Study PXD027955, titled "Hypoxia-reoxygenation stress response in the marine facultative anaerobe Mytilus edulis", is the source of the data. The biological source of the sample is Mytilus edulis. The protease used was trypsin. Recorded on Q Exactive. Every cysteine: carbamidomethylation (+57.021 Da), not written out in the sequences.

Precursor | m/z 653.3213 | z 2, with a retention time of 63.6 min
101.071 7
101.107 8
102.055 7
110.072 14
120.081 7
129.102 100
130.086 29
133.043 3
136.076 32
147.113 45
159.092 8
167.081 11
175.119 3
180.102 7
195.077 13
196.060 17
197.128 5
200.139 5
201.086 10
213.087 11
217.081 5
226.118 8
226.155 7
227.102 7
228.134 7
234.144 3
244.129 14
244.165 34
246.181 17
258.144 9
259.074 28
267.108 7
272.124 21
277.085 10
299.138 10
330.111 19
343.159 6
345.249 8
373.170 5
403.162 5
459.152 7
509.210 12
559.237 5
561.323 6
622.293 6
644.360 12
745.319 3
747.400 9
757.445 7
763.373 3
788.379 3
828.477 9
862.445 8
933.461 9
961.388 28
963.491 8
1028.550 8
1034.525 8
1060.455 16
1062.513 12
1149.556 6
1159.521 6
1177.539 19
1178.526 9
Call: KDEGEWTDVVK
Match probability: 99%
Mods: none | Molecular formula: C57H88N14O21 | Calculated mass: 1304.6248 Da | Explained intensity: 47% | Cleavages seen: 8 of 10 | Organism: Mytilus edulis | Order not fixed by the main ion series: G4-E5, T7-D8
Peak assignments: 147.113 -> y1 | 246.181 -> y2 | 345.249 -> y3 | 561.323 -> y5 | 747.400 -> y6 | 933.461 -> y8 | 1062.513 -> y9 | 1177.539 -> y10 | 244.129 -> b2 | 373.170 -> b3 | 559.237 -> b5 | 745.319 -> b6 | 961.388 -> b8 | 1060.455 -> b9 | 1159.521 -> b10 | 129.102 -> y1-18 | 130.086 -> y1-17 | 226.118 -> b2-18 | 227.102 -> b2-17 | 101.107 -> a1 | 403.162 -> internal WTD | 102.055 -> E immonium | 159.092 -> W immonium